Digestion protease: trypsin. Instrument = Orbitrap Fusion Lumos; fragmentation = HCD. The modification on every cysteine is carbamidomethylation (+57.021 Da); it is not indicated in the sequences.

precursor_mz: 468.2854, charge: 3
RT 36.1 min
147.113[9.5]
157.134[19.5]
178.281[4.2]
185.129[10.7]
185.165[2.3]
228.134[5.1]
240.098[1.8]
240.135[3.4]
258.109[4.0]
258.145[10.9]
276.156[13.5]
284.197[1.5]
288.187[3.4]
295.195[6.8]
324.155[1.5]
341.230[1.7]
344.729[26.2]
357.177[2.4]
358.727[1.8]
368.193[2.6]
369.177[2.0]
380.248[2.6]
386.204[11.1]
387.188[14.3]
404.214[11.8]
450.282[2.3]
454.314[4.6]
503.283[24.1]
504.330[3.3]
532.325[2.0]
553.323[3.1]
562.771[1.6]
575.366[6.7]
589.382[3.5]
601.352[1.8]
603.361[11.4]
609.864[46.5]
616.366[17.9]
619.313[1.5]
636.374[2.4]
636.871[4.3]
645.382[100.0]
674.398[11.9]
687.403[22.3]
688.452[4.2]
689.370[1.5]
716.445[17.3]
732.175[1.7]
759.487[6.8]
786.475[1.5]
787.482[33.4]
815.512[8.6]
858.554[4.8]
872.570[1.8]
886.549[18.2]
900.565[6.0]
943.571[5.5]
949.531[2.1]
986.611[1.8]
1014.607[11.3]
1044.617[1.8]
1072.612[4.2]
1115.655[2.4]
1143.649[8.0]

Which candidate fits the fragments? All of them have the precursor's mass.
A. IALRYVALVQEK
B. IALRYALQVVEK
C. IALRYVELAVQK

IALRYVALVQEK, listed as A. Matched fragment ions of the b and y series: 17 for A, 9 for B and 11 for C.

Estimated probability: 99%
Fragment matches: [(147.11, "y1"), (157.13, "a2"), (185.13, "b2"), (228.13, "internal VQ"), (240.10, "internal QE-H2O"), (258.11, "internal QE"), (258.15, "y2-H2O"), (276.16, "y2"), (284.20, "internal VAL"), (341.23, "internal ALR"), (357.18, "internal VQE"), (358.73, "b6 2+"), (386.20, "y3-H2O"), (387.19, "y3-NH3"), (404.21, "y3"), (454.31, "b4"), (503.28, "y4"), (532.33, "internal LRYV"), (553.32, "y9 2+"), (601.35, "y10-NH3 2+"), (609.86, "y10 2+"), (616.37, "y5"), (636.37, "y11-H2O 2+"), (636.87, "y11-NH3 2+"), (645.38, "y11 2+"), (687.40, "y6"), (688.45, "a6"), (716.45, "b6"), (759.49, "a7"), (786.48, "y7"), (787.48, "b7"), (872.57, "a8"), (900.57, "b8"), (949.53, "y8")]